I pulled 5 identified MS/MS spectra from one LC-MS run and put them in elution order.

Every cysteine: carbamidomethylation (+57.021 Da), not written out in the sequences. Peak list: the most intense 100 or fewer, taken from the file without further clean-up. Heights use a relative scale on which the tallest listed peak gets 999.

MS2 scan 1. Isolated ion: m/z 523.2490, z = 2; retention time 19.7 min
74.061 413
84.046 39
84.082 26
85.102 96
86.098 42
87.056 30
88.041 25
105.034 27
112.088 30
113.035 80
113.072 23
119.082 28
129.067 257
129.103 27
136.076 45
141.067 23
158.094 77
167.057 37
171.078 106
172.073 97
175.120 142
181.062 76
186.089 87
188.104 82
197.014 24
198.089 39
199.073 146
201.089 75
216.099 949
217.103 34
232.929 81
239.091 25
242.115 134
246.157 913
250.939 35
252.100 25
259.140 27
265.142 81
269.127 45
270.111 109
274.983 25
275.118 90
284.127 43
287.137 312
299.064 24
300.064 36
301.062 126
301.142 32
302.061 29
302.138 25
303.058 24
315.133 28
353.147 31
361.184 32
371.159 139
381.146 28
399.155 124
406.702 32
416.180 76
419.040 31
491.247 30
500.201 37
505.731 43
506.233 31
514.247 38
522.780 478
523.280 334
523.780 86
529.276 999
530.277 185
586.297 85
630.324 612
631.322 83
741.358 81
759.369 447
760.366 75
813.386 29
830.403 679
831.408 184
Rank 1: TNAETPADAR
Conf.: 99%
Could also be: none found
Labelled peaks: y_1 at 175.120; y_2 at 246.157; y_3 at 361.184; y_5 at 529.276; y_5 2+ at 265.142; y_6 at 630.324; y_7 at 759.369; y_8 at 830.403; b_2 at 216.099; b_3 at 287.137; b_4 at 416.180; y_1-NH3 at 158.094; y_7-H2O at 741.358; y_8-NH3 at 813.386; y_8-H2O 2+ at 406.702; b_2-H2O at 198.089; b_2-NH3 at 199.073; b_3-H2O at 269.127; b_3-NH3 at 270.111; b_4-NH3 at 399.155; b_5-NH3 at 500.201; a_1 at 74.061; a_2 at 188.104; a_3 at 259.140; prec-H2O 2+ at 514.247; int. NA at 186.089; int. AE at 201.089; int. PAD at 284.127; int. AET at 302.138; int. NAE at 315.133; imm(E-H2O) at 84.046; imm(N) at 87.056; imm(D) at 88.041; imm(R-NH3) at 112.088; b_2 isotope at 217.103; y_5 isotope at 530.277; y_6 isotope at 631.322; y_7 isotope at 760.366; y_8 isotope at 831.408

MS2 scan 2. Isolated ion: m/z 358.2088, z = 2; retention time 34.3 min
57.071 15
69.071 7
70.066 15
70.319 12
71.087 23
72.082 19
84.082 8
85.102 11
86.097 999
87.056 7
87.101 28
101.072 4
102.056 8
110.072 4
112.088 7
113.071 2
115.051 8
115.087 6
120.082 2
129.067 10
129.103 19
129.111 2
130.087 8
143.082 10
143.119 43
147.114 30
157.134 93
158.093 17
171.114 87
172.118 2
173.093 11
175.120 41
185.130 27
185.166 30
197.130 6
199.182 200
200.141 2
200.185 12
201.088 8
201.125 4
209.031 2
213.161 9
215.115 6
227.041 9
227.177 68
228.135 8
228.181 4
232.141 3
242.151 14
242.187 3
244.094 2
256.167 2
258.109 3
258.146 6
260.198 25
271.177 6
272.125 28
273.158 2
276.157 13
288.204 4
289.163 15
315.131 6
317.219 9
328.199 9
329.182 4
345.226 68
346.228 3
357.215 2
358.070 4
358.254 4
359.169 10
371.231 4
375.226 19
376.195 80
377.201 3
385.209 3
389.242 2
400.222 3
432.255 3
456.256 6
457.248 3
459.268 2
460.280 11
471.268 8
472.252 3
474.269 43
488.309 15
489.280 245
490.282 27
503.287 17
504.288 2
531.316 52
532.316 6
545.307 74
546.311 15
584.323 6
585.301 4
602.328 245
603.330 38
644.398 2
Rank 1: LGAEGIR
Conf.: 99%
Could also be: none found
Labelled peaks: y_1 at 175.120; y_2 at 288.204; y_3 at 345.226; y_4 at 474.269; y_5 at 545.307; y_5 2+ at 273.158; y_6 at 602.328; b_2 at 171.114; b_3 at 242.151; y_1-NH3 at 158.093; y_2-NH3 at 271.177; y_3-NH3 at 328.199; y_4-H2O at 456.256; y_4-NH3 at 457.248; y_6-H2O at 584.323; y_6-NH3 at 585.301; a_2 at 143.119; int. GA-CO at 101.072; int. GA at 129.067; int. AE-CO at 173.093; int. AE at 201.088; int. GAE at 258.109; int. GAEG at 315.131; imm(L/I) at 86.097; imm(E) at 102.056; imm(R-NH3) at 112.088; imm(L/I) isotope at 87.101; b_2 isotope at 172.118; y_3 isotope at 346.228; y_5 isotope at 546.311; y_6 isotope at 603.330

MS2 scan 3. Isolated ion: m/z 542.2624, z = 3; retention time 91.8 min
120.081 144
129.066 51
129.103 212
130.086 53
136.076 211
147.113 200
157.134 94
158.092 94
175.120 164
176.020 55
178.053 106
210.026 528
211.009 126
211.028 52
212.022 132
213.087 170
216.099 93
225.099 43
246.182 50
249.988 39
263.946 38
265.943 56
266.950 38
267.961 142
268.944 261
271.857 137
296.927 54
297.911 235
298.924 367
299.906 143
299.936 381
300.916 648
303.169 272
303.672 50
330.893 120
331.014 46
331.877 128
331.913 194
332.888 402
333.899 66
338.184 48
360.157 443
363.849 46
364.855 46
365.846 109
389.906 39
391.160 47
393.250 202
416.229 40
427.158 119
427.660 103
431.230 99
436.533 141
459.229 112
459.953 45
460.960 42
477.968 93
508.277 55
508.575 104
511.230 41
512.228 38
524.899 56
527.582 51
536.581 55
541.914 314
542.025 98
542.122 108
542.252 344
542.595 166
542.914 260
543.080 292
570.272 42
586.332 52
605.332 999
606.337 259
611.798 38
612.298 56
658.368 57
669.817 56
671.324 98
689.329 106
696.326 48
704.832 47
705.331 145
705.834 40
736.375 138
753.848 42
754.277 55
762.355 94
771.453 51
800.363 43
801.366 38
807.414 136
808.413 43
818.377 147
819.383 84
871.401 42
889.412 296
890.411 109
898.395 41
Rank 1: LSHSYTEAMPDFVK
Conf.: 99%
Could also be: none found
Labelled peaks: y_1 at 147.113; y_2 at 246.182; y_3 at 393.250; y_4 at 508.277; y_5 at 605.332; y_5 2+ at 303.169; y_6 at 736.375; y_7 at 807.414; b_3 at 338.184; b_6 at 689.329; b_7 at 818.377; b_8 at 889.412; y_1-H2O at 129.103; y_1-NH3 at 130.086; b_5-H2O at 570.272; b_6-H2O at 671.324; b_7-H2O at 800.363; b_8-H2O at 871.401; prec-NH3 3+ at 536.581; int. PDF at 360.157; int. PDFV at 459.229; imm(F) at 120.081; imm(Y) at 136.076; y_5 2+ isotope at 303.672; y_5 isotope at 606.337; b_7-H2O isotope at 801.366; y_7 isotope at 808.413; b_7 isotope at 819.383; b_8 isotope at 890.411

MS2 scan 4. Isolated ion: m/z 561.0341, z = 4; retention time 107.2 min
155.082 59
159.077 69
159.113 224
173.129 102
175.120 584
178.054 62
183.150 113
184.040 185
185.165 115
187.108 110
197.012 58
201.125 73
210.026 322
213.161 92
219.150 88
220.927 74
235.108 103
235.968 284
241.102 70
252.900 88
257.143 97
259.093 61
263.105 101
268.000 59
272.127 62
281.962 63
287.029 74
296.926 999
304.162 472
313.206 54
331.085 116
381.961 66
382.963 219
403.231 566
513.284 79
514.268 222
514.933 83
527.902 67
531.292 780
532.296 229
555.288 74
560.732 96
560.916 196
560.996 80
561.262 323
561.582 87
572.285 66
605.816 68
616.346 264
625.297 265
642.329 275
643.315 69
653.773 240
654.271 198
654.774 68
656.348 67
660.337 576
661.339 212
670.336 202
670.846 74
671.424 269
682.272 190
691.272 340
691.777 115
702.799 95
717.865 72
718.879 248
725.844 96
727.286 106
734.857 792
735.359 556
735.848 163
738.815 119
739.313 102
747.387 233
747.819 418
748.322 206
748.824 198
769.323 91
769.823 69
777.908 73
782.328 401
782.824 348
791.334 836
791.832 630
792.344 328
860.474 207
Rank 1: FDISHNKPISAEELEQVER
Conf.: 99%
Could also be: none found
Labelled peaks: y_1 at 175.120; y_2 at 304.162; y_3 at 403.231; y_4 at 531.292; y_5 at 660.337; b_2 at 263.105; b_11 2+ at 605.816; b_12 2+ at 670.336; b_13 2+ at 734.857; y_4-H2O at 513.284; y_4-NH3 at 514.268; y_4-H2O 2+ at 257.143; y_5-H2O at 642.329; y_5-NH3 at 643.315; b_13-H2O 2+ at 725.844; a_2 at 235.108; y_4 isotope at 532.296; y_5 isotope at 661.339; b_13 2+ isotope at 735.359

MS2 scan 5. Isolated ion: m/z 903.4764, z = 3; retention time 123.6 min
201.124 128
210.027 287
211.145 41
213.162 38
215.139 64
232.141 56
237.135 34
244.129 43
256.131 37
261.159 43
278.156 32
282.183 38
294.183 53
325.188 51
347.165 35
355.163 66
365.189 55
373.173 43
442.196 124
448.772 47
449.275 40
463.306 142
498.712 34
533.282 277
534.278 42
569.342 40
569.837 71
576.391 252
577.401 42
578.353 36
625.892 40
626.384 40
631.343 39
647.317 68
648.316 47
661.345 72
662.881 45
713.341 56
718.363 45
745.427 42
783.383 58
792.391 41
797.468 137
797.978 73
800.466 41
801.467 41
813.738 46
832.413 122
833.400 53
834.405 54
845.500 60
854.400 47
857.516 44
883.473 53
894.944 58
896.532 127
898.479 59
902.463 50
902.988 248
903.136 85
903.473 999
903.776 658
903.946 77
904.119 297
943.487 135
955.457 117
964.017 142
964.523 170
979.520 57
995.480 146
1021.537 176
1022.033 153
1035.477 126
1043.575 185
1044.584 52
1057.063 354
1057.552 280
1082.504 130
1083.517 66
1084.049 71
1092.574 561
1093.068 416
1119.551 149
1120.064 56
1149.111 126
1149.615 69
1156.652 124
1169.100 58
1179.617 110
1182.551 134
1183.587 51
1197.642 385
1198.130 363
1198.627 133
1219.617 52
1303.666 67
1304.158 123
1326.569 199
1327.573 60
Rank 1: LSNPIAADMSDMRPSLLPGLIAAAQR
Conf.: 90%
Could also be: none found
Labelled peaks: y_9 at 896.532; y_9 2+ at 448.772; y_15 2+ at 797.468; y_18 2+ at 964.017; y_19 2+ at 1021.537; y_20 2+ at 1057.063; y_21 2+ at 1092.574; y_22 2+ at 1149.111; y_23 2+ at 1197.642; b_2 at 201.124; y_21-NH3 2+ at 1084.049; int. PIA at 282.183; int. NPI at 325.188; y_9 2+ isotope at 449.275; y_18 2+ isotope at 964.523; y_19 2+ isotope at 1022.033; y_21 2+ isotope at 1093.068; y_22 2+ isotope at 1149.615

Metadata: The sample was digested using trypsin. Instrument | Q Exactive.